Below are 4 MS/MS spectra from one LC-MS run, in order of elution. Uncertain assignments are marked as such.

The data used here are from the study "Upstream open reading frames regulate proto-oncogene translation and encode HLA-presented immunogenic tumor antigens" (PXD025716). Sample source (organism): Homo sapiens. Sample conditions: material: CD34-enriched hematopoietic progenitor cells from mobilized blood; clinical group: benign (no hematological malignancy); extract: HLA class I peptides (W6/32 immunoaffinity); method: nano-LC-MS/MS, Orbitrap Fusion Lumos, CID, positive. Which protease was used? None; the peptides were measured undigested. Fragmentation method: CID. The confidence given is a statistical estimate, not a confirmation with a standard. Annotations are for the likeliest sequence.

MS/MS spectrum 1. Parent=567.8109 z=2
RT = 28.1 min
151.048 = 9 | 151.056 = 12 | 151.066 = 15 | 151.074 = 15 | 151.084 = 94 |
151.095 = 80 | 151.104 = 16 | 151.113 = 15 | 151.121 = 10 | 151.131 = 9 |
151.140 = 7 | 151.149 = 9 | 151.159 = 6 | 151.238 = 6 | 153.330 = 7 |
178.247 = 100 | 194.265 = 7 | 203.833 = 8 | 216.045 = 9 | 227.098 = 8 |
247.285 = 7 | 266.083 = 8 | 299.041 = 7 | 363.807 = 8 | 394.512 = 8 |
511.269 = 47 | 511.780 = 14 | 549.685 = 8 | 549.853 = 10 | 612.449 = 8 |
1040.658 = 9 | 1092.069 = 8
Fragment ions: nothing assigned
Best candidate: no peptide assigned

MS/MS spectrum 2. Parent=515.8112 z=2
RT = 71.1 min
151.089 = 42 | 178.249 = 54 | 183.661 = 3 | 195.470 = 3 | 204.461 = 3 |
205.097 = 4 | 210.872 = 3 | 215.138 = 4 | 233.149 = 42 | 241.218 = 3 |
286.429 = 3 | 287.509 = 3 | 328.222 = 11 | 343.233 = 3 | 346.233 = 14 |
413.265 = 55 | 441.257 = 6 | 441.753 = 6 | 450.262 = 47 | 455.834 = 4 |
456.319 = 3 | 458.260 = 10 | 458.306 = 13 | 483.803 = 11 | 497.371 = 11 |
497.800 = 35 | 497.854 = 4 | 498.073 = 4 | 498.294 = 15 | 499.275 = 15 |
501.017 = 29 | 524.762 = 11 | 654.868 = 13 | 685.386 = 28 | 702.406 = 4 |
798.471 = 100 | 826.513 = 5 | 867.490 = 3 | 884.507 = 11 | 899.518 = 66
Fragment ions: b7 (798.47), b8 (899.52), b8^2 (450.26), y2 (233.15), b6 (685.39), y3 (346.23), y3-H2O (328.22), y8-H2O (884.51), b4 (458.26), b8-NH3^2 (441.75), b8-H2O^2 (441.26), y2-H2O (215.14), y6 (702.41)
Best candidate: KSLENILTL
Confidence in the match: 0.90
Chemical formula: C46H83N11O15
Monoisotopic mass: 1029.6070 Da
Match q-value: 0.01

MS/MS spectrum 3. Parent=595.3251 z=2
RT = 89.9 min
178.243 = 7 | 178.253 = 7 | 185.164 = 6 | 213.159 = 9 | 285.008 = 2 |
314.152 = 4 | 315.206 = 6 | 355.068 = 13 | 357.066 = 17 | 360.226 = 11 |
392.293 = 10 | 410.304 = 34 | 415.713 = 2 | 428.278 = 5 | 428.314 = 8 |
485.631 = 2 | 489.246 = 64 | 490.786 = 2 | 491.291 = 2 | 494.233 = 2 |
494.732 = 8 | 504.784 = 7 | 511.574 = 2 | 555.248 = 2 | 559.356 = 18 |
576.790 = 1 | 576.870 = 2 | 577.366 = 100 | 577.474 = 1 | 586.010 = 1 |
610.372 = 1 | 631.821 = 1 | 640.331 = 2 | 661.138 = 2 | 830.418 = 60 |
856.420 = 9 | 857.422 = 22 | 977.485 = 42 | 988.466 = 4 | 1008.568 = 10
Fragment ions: y7^2 (489.25), y6 (830.42), y7 (977.49), b3 (360.23), b8 (1008.57), b2 (213.16), b8^2 (504.78), a2 (185.16), y6^2 (415.71)
Best candidate: LVFPFRTFY
Confidence in the match: 0.75

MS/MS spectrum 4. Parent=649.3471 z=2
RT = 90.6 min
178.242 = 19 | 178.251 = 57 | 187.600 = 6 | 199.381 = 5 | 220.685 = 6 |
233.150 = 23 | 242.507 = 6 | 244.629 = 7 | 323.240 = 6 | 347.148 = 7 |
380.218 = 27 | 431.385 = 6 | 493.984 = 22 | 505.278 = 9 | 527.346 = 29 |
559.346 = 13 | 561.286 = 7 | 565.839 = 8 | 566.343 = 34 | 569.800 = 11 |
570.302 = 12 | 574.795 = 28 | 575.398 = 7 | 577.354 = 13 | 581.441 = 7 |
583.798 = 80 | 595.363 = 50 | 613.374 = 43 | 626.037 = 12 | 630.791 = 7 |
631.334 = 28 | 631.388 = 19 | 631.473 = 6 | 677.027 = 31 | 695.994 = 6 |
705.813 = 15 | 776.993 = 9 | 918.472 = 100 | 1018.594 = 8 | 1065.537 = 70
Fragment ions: nothing assigned
Best candidate: no confident match